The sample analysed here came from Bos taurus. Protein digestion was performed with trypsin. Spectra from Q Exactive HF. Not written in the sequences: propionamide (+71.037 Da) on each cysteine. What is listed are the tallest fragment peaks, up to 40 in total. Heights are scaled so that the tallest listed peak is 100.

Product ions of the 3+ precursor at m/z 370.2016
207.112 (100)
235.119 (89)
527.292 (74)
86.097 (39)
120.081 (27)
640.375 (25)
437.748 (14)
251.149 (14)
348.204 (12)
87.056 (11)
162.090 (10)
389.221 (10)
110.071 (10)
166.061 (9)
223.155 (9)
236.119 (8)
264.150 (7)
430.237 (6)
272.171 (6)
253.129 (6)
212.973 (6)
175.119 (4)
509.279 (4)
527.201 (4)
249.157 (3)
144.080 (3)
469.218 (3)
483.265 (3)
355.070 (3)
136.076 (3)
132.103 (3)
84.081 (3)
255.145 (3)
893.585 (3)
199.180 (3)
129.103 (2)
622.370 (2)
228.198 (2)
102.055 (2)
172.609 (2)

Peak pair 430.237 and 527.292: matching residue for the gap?
Gap: 97.055 | Match: proline (P) | Residue mass: 97.053

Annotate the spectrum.
y1 +R = 175.119, y2 +P = 272.171, y4 +GT = 430.237, y5 +P = 527.292, y5 2+ = 264.150, y6 +L = 640.375, y7 2+ +H = 389.221, y8 2+ +P = 437.748, b4 = 469.218, y2-NH3 = 255.145, y5-H2O = 509.279, y6-H2O = 622.370, a2 = 207.112, HL-CO internal = 223.155, PH internal = 235.119, HL internal = 251.149, PHL internal = 348.204, imm L/I = 86.097, imm H = 110.071, imm F = 120.081

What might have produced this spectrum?
* SFPHLPGTPR - 99%

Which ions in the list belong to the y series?
y1, y2, y4, y5, y6, y7 and y8.

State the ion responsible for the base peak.
At m/z 207.112: a2, corresponding to the first 2 residues (SF), charge 1+, minus CO.

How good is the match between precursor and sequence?
Theory gives m/z 370.2015; the error is then +0.4 ppm.